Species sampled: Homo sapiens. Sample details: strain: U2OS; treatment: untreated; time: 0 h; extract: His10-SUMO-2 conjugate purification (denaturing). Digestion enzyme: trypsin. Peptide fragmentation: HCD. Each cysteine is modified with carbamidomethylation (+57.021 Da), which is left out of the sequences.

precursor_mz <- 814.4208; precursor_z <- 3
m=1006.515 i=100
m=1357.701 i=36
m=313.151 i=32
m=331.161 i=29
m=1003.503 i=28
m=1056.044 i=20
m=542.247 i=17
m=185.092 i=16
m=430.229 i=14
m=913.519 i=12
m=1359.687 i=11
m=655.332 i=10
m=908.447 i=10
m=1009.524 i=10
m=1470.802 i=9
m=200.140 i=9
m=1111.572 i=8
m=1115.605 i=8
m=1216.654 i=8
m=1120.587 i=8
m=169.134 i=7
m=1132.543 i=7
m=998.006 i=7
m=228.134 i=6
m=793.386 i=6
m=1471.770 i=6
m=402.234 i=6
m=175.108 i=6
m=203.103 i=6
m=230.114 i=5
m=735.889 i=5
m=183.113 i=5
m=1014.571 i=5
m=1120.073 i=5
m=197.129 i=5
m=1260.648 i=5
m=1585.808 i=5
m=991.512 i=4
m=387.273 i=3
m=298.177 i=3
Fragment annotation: 1006.515 y19^2 | 1357.701 y13 | 313.151 b3-H2O | 331.161 b3 | 1003.503 y10 | 1056.044 y20^2 | 542.247 internal PVTED | 185.092 b2-H2O | 430.229 b4 | 655.332 internal PVTEDL | 908.447 y17^2 | 1470.802 y14 | 200.140 y2-H2O | 1111.572 y21-NH3^2 | 169.134 internal VP-CO | 1132.543 y11 | 998.006 y19-NH3^2 | 228.134 internal QV | 402.234 a4 | 175.108 a2 | 203.103 b2 | 230.114 internal TQ | 735.889 y14^2 | 1120.073 y21^2 | 197.129 internal VP | 1260.648 y12 | 1585.808 y15 | 298.177 internal PVT
ID: TTQVPVTEDLPKEPLGSTNSEAK
Confidence: 0.90
Modifications: none
Formula: C104H173N27O40
Error: +3.0 ppm
Backbone bonds with an ion: 10 of 22
Species: Homo sapiens